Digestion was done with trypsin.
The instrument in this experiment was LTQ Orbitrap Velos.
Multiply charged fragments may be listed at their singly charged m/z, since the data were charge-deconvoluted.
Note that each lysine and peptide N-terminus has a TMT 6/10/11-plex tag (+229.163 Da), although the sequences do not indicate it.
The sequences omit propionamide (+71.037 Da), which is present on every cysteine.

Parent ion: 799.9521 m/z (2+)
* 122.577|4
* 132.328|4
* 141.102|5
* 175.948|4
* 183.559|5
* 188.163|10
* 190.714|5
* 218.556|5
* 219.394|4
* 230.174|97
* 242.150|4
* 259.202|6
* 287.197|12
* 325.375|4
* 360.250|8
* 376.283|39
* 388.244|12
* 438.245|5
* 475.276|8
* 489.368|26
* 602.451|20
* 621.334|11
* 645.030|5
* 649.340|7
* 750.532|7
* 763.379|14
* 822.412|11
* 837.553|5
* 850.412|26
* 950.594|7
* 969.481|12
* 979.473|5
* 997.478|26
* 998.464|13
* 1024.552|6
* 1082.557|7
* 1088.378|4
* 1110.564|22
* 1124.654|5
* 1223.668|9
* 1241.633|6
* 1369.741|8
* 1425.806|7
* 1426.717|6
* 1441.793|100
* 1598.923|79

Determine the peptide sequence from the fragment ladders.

The neutral mass calculated from the precursor m/z 799.9521 and charge 2+ is 1597.890 Da.

In the y series, reading runs from the C-terminus and begins at water plus a proton (19.018):
y1 376.283: +357.265 = K(+229.16)
y2 489.368: +113.085 = L/I
y3 602.451: +113.083 = L/I
y? 950.594: +348.143 = a stretch that the mass alone does not identify
y? 1124.654: +174.060 = C(+71.04)
Whole peptide (MH+) minus the last y ion: 474.24 = a gap that may be A + C(+71.04), or M + N, after taking off the terminal +229.16 (this step gives no order)

b ladder, starting at 1.007 for a proton, read from the N-terminus:
b1 287.197: +286.190 = G with the terminal +229.16
b2 388.244: +101.047 = T
b3 475.276: +87.032 = S
b5 763.379: +288.103 = a gap that may be C(+71.04) + N (this step gives no order)
b6 850.412: +87.033 = S
b7 997.478: +147.066 = F
b8 1110.564: +113.086 = L/I
From the final b ion to the whole peptide (MH+ minus water): 470.32 = a gap that may be K(+229.16) + L/I (this step gives no order)

Joining the ladders at b 763.379 and y 950.594: 114.07 = N

The peptide that matches is GTSCNSFLLK, with a calculated mass of 1597.890 Da. The ladders do not distinguish L from I.

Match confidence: 0.99
Peak labels: 230.174 = tag ion, 259.202 = a1, 287.197 = b1, 360.250 = a2, 376.283 = y1, 388.244 = b2, 475.276 = b3, 489.368 = y2, 602.451 = y3, 763.379 = b5, 822.412 = a6, 850.412 = b6, 950.594 = y6, 969.481 = a7, 979.473 = b7-H2O, 997.478 = b7, 1110.564 = b8, 1124.654 = y7, 1598.923 = prec